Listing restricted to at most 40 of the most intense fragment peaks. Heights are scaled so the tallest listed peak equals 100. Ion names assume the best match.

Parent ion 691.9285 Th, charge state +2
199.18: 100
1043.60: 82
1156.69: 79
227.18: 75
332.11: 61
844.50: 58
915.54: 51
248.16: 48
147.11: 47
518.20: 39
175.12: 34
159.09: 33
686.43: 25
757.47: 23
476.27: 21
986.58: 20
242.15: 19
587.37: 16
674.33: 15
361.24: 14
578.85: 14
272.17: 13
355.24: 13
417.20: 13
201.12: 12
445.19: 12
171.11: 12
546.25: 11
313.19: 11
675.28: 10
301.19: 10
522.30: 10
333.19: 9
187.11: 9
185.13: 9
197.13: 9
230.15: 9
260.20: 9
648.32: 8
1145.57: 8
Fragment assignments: 171.11: int LG, 175.12: y1, 199.18: a2, 227.18: b2, 242.15: int LGA, 313.19: int LGAA, 355.24: int ILGA, 522.30: y10²⁺, 578.85: y11²⁺, 587.37: y4, 686.43: y5, 757.47: y6, 844.50: y7, 915.54: y8, 986.58: y9, 1043.60: y10, 1156.69: y11
Possible sequences:
* IILGAASAVNLK(cam)R (70%)

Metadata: The origin of the sample is Bombyx mori. Enzyme: trypsin. These are HCD spectra acquired on Orbitrap Exploris 480.